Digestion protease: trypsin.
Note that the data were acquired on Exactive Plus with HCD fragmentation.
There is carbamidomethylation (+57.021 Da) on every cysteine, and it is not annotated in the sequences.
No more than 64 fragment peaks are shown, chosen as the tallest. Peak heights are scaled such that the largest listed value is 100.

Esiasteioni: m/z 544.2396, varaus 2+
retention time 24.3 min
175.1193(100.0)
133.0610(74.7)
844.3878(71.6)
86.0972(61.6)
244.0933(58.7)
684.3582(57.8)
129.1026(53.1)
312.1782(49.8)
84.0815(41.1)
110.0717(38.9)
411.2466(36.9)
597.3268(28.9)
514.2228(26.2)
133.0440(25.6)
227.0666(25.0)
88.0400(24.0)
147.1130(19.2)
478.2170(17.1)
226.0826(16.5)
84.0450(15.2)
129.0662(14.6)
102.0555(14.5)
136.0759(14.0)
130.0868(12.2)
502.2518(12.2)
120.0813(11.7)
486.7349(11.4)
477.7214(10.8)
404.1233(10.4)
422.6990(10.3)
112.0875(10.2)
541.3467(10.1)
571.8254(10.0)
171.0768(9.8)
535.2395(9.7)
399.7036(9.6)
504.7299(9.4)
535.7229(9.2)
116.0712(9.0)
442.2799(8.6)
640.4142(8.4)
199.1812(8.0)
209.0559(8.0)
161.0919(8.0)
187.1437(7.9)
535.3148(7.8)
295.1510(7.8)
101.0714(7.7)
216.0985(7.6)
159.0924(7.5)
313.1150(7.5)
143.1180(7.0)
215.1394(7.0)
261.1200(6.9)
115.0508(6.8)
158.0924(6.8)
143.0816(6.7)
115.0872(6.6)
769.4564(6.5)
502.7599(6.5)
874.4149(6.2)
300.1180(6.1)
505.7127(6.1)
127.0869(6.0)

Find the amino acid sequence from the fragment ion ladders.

Since the precursor at m/z 544.2396 has charge 2+, its neutral mass is 1086.465 Da.

Starting from water plus a proton (19.018), the y series reads from the C-terminus:
y1 175.1193: +156.1015 = R
y2 312.1782: +137.0589 = H
y3 411.2466: +99.0684 = V
y4 597.3268: +186.0802 = W
y5 684.3582: +87.0314 = S
y6 844.3878: +160.0296 = C(+57.02)
MH+ minus the last y ion: 243.08 = a gap consistent with D + Q, or E + N, or G + W

With a proton (1.007) as the starting point, the b ladder from the N-terminus reads:
b2 244.0933: +243.0860 = a gap consistent with D + Q, or E + N, or G + W
b3 404.1233: +160.0300 = C(+57.02)

Together the steps give <gap 243.0860>CSWVHR, with each open stretch written as its mass.

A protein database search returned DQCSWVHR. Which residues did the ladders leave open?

- DQ: calculated 243.086, observed 243.0860
Peptide mass: 1086.467 Da (calculated).

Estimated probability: 0.99
Peak assignments:
175.12	y1
844.39	y6
244.09	b2
684.36	y5
312.18	y2
110.07	imm(H)
411.25	y3
597.33	y4
133.04	imm(C(cam))
227.07	b2-NH3
88.04	a1
478.22	y7-NH3 2+
226.08	b2-H2O
84.05	imm(Q-NH3)
477.72	y7-H2O 2+
404.12	b3
422.70	y6 2+
112.09	imm(R-NH3)
535.24	parent-H2O 2+
535.72	parent-NH3 2+
295.15	y2-NH3
101.07	imm(Q)
216.10	a2
159.09	imm(W)
158.09	y1-NH3